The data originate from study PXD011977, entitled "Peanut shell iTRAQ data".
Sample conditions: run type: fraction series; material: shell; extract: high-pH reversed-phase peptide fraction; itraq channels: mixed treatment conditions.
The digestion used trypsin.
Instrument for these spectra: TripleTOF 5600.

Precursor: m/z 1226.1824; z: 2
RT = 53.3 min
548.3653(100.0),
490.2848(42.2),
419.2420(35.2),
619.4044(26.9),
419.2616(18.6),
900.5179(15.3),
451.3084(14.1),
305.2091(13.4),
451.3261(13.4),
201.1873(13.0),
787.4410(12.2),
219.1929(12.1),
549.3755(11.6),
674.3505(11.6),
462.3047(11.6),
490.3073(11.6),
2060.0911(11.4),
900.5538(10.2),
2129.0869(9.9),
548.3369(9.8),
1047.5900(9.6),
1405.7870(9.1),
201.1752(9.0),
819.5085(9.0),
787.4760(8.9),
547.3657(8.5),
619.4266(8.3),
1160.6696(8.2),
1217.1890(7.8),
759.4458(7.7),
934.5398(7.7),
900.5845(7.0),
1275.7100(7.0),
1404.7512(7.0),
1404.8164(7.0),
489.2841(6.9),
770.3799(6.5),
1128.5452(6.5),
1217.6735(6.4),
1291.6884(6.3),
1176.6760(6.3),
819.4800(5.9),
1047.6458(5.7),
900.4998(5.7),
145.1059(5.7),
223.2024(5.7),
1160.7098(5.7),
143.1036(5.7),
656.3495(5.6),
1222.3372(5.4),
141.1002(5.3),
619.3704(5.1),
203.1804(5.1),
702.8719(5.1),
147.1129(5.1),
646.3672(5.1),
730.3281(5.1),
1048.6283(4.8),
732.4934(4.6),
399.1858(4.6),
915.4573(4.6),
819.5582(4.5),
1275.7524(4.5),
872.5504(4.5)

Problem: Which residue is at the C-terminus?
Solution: Lysine (K)

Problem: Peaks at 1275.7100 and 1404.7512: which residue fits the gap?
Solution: Spacing 129.0412 -> glutamate (E), residue mass 129.0426.

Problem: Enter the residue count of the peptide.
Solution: Residue count: 17.

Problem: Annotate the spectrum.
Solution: b1 419.2616, y1 451.3261, a2 462.3047, b2 490.2848, y2 548.3653, y3 619.4044, y9²⁺ 646.3672, y4 732.4934, b5 787.4760, y5 819.5085, a6 872.5504, b6 900.5538, y6 934.5398, y7 1047.6458, b8 1160.7098, y8 1176.6760, parent-H2O²⁺ 1217.1890, parent-NH3²⁺ 1217.6735, b9 1275.7100, y9 1291.6884, b10 1404.7512, y10 1404.8164

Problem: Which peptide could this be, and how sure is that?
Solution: (+304.21)-NAPSIIFIDEIDSIAPK(+304.21), probability 99%

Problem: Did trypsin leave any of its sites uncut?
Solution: There are none.

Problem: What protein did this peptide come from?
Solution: dolichol kinase (Ahy_B03g066409, A0A445A3Z4), residues 505 to 521; number of other genes with the same peptide: 9.

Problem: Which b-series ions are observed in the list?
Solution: b1, b2, b5, b6, b8, b9 and b10.